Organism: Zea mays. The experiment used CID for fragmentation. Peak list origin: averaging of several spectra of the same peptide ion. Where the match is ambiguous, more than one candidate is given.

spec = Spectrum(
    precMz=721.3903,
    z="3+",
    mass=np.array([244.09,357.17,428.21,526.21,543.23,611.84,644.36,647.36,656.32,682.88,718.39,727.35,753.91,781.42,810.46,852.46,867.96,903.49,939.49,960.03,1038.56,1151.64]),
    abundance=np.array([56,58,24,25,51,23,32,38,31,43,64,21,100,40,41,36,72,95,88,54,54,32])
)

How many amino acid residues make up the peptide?
It has 22 residues.

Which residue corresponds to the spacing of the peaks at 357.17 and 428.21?
A residue mass of 71.04, that of alanine (A), matches the observed gap of 71.04.

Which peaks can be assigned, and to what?
y6 (644.36), y7 +H (781.42), y8 +A (852.46), y9 +S (939.49), y10 +V (1038.56), y11 +L (1151.64), y12++ +A (611.84), y13++ +A (647.36), y14++ +A (682.88), y15++ +A (718.39), y16++ +A (753.91), y17++ +I (810.46), y18++ +D (867.96), y19++ +A (903.49), y20++ +L (960.03), b2 +DQ (244.09), b3 +L (357.17), b4 +A (428.21), b5 +D (543.23), b6 +I (656.32), b7 +A (727.35), b5-NH3 (526.21)

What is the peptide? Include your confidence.
DQLADIAAAAALVSAHALDAVR
Confidence: 99%